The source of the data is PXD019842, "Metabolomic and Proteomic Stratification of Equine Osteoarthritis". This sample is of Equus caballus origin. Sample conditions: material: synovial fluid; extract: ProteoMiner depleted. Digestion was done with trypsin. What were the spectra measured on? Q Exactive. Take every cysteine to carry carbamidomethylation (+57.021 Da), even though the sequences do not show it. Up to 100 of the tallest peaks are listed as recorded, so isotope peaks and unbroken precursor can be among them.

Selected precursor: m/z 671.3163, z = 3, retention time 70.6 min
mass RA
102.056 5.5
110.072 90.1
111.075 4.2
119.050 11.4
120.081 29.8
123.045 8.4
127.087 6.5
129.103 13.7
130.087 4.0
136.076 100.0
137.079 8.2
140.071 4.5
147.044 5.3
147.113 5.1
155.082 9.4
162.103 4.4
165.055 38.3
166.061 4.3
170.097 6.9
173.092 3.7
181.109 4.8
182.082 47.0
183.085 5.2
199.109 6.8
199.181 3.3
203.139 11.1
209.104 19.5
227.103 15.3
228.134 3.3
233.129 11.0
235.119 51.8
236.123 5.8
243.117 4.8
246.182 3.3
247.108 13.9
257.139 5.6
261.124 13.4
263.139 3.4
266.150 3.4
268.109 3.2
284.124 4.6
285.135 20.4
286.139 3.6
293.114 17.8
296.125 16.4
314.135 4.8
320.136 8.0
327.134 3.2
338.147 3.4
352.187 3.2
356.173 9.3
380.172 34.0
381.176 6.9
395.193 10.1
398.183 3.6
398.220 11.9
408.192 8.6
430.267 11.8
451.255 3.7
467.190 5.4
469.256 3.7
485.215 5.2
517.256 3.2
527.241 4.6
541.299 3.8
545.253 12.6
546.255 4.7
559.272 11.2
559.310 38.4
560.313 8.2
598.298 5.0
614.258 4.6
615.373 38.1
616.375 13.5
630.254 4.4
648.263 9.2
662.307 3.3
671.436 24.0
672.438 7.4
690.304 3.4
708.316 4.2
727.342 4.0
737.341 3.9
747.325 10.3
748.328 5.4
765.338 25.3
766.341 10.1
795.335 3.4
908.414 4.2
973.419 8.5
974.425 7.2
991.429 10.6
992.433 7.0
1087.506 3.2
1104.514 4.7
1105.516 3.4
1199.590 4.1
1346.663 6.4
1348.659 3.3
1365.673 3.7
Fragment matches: y1 = 182.082, y5 = 648.263, y6 = 795.335, y7 = 908.414, b2 = 235.119, b3 = 398.183, b4 = 545.253, b5 = 708.316, b6 = 765.338, b8 = 991.429, b9 = 1104.514, y2-18 = 293.114, y5-18 = 630.254, b3-18 = 380.172, b4-18 = 527.241, b5-18 = 690.304, b6-18 = 747.325, b8-18 = 973.419, b10-18 = 1199.590, b11-18 = 1346.663, a4 = 517.256, a6 = 737.341, int(GP-28) = 127.087, int(GP) = 155.082, int(HA-28) = 181.109, int(PE-28) = 199.109, int(HA) = 209.104, int(PE) = 227.103, int(PY-28) = 233.129, int(FH-28) = 257.139, int(PY) = 261.124, int(GPE) = 284.124, int(FH) = 285.135, int(HAE-18) = 320.136, int(HAE) = 338.147, int(FHA) = 356.173, int(LFH) = 398.220, int(PYF) = 408.192, int(HAEE) = 467.190, int(LFHA) = 469.256, int(FHAE) = 485.215, imm(E) = 102.056, imm(H) = 110.072, imm(F) = 120.081, imm(Y) = 136.076, imm(H)+i = 111.075, imm(Y)+i = 137.079, y1+i = 183.085, b2+i = 236.123, int(FH)+i = 286.139, b3-18+i = 381.176, b4+i = 546.255, b6-18+i = 748.328, b6+i = 766.341, b8-18+i = 974.425, b8+i = 992.433, b9+i = 1105.516
Ranked matches:
1. HPYFYGPELLFHAEEY | very high, 99%
Elemental formula: C99H126N20O26
Calculated mass: 2010.9152 Da
Explained intensity: 66%
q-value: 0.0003
Taxon: Equus caballus